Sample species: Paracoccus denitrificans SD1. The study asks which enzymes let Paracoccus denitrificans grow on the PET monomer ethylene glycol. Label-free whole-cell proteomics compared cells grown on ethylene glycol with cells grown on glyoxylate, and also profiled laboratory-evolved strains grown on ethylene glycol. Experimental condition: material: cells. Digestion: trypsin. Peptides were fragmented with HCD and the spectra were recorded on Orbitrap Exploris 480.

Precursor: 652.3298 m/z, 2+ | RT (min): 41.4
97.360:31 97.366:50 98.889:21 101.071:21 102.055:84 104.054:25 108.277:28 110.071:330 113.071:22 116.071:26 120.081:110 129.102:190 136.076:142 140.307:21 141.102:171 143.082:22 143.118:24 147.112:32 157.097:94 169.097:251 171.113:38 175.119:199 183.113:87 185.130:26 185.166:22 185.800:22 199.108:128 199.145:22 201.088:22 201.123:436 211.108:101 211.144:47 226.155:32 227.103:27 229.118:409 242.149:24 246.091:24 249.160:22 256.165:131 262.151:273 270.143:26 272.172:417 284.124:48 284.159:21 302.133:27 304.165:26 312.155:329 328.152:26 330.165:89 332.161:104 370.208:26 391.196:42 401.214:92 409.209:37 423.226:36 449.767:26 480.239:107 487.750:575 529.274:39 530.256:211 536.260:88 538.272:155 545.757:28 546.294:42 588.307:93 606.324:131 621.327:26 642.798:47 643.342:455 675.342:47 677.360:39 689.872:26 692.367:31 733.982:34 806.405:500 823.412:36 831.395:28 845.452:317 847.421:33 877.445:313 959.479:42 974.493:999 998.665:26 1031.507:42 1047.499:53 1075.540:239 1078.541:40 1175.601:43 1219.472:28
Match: EVTPAYLEEPR
Est. probability: 0.99
Theoretical neutral mass: 1302.6456 Da | Mass error: -0.4 ppm | Matched intensity: 65% | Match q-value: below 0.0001 | From protein: FAD linked oxidase domain protein (Pden_4312, A1BA32) | Protein's organism: Paracoccus denitrificans | Order not shown by the fragments: E1-V2
Interpreted peaks: a1 (102.055), imm Y (136.076), int. PA-CO (141.102), int. PA (169.097), int. TP-CO (171.113), y1 (175.119), int. TP (199.108), a2 (201.123), b2-H2O (211.108), int. EP (227.103), b2 (229.118), int. TPA (270.143), y2 (272.172), b3-H2O (312.155), b3 (330.165), int. PAY (332.161), y3 (401.214), b4-H2O (409.209), y8^2 (487.750), y9-H2O^2 (529.274), y4 (530.256), y9^2 (538.272), y5 (643.342), y6 (806.405), y7 (877.445), y8 (974.493), y9 (1075.540)
Probable second peptide in the scan: GVVSDPAAPFGGTK (2+), giving y1 (147.112), b2 (157.097), b3 (256.165), y6 (606.324), y7 (677.360), y9 (845.452)